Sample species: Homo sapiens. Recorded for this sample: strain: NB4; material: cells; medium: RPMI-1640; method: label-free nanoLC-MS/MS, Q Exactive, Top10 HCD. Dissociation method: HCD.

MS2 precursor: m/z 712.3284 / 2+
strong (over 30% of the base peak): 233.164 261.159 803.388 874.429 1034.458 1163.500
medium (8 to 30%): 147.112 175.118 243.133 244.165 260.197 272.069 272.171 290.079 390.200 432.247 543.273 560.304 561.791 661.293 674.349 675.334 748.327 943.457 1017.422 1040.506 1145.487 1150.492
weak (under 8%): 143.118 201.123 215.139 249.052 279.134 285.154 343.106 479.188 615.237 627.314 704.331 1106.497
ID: FLEC[+57.0215]AQN[+0.9840]QGDIK
Certainty: 60%
Lower-ranked matches: FLEC[+57.0215]AQ[+0.9840]NQGDIK 40%
Observed mass: 1422.642 Da
Peak identities for the leading candidate: 233.164 (a2), 1034.458 (y9), 1163.500 (y10), 874.429 (y8), 261.159 (b2), 803.388 (y7), 260.197 (y2), 147.112 (y1), 675.334 (y6), 1145.487 (y10-18), 560.304 (y5), 432.247 (y4), 290.079 (int(EC[+57.0215])), 390.200 (b3), 543.273 (y5-17), 243.133 (int(LE)), 1017.422 (y9-17), 272.069 (int(EC[+57.0215]-18)), 215.139 (int(LE-28))